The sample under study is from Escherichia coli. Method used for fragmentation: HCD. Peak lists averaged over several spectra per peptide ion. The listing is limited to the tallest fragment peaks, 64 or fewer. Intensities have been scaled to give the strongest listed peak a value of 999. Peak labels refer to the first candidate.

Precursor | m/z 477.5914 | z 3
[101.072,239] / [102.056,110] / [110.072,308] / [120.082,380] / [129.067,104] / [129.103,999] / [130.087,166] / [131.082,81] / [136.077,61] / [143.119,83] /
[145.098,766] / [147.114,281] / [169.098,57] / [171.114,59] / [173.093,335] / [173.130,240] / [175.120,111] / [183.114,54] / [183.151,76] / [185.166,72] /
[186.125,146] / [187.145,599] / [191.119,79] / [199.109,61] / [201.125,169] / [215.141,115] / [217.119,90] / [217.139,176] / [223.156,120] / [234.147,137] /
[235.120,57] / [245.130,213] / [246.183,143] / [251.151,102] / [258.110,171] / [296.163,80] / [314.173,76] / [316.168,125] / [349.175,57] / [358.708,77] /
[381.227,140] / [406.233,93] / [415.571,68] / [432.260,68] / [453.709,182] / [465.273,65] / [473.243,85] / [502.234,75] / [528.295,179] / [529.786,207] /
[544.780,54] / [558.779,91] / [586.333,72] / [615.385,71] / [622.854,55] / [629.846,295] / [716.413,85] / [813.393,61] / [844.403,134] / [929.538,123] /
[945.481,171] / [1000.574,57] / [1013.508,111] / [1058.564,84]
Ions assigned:
ion	m/z
y1 +K	147.114
y2 +V	246.183
y6	716.413
y6 2+	358.708
y8 +ND	945.481
y8 2+	473.243
y9 +I	1058.564
y9 2+	529.786
y10 2+ +L	586.333
y11 2+ +S	629.846
b2 +TA	173.093
y1-H2O	129.103
y1-NH3	130.087
a2	145.098
E immonium	102.056
Suggested sequence: TASLINDARNEVK
P(correct): 99%
Lower-ranked matches: none in contention
PTMs: none
Share of listed intensity explained: 39%
Order taken from the database: T1-A2, N6-D7, A8-E11